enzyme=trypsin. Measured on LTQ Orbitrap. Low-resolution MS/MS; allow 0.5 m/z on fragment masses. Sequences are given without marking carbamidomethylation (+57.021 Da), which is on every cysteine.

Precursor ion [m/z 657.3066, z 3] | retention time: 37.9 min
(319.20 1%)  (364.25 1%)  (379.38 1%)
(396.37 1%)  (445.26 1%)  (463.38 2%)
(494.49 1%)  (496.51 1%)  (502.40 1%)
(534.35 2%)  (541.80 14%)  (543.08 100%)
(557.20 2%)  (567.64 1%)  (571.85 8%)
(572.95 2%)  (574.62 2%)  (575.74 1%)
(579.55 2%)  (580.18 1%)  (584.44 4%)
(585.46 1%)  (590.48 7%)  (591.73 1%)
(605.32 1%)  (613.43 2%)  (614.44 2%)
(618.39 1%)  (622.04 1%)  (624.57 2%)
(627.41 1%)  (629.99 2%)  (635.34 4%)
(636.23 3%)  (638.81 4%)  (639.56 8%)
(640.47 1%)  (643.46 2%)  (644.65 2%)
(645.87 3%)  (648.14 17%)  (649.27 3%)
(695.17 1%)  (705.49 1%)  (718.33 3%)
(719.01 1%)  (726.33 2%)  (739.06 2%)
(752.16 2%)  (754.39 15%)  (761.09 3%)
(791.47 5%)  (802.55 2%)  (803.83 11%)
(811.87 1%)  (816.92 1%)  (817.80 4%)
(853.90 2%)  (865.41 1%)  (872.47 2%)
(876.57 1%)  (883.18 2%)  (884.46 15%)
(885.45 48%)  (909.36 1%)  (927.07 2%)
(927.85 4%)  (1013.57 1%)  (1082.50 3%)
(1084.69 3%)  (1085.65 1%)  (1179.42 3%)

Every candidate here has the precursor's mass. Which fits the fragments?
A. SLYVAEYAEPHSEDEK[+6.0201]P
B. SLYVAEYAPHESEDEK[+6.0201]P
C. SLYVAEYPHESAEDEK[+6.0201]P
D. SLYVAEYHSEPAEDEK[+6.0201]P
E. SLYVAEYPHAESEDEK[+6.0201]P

SLYVAEYHSEPAEDEK[+6.0201]P, choice D. The b and y ion matches total 12 for A, 12 for B, 13 for C, 17 for D and 12 for E.

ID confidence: 99%
Fragment annotation:
791.47,y7+
754.39,y13++
803.83,y14++
885.45,y15++
1179.42,b10+
590.48,b10++
638.81,b11++
927.85,b16++
629.99,b11-H2O++
635.34,a6+